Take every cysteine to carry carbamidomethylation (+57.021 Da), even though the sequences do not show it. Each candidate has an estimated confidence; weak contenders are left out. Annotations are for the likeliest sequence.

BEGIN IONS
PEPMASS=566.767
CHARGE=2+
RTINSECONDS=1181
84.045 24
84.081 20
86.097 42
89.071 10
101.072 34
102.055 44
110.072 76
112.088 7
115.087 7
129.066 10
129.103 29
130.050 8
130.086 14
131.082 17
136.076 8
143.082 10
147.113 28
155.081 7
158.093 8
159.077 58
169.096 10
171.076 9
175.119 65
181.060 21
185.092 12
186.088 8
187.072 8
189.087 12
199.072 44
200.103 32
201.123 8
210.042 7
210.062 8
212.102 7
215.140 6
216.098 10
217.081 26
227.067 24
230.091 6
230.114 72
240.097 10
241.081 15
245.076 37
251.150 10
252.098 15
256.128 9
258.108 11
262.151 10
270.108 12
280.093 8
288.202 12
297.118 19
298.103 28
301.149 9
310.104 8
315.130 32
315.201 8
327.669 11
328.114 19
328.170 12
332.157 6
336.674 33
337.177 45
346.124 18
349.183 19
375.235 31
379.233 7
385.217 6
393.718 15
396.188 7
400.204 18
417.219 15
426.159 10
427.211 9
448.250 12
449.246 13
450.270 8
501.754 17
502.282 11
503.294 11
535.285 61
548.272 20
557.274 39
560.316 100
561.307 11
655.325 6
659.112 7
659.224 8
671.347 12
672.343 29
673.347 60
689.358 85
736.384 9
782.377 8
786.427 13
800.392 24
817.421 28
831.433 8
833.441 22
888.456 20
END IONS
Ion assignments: 84.045 immonium E-H2O, 86.097 immonium L/I, 101.072 immonium Q, 102.055 a1, 112.088 immonium R-NH3, 158.093 y1-NH3, 175.119 y1, 217.081 a2, 227.067 b2-H2O, 245.076 b2, 288.202 y2, 298.103 b3-H2O, 315.130 int DAQ, 336.674 y6-NH3++, 375.235 y3, 400.204 y7-H2O++, 426.159 b4-H2O, 503.294 y4, 560.316 y5, 671.347 y6-H2O, 689.358 y6, 800.392 y7-NH3, 817.421 y7, 888.456 y8
Proposed peptide: EDAQEGQSIR
Reliability: 0.99
Could also be: none close
Modifications: none | Share of listed intensity explained: 37% | Bond coverage: 8 of 9 | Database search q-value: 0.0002 | Protein match: Kettin homolog (ketn-1, V6CLP5) | Stretches of unproven order: E1-D2
Likely co-fragmented peptide: ESELHSVSSR/2 at m/z 565.78, with 262.151 y2, 346.124 b3, 349.183 y3, 448.250 y4, 535.285 y5, 672.343 y6

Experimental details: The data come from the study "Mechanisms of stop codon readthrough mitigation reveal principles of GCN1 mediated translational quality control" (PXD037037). The study's record names Caenorhabditis elegans and Homo sapiens. Proteins were cut into peptides with trypsin. Tandem mass spectra were obtained on Q Exactive HF by means of HCD fragmentation.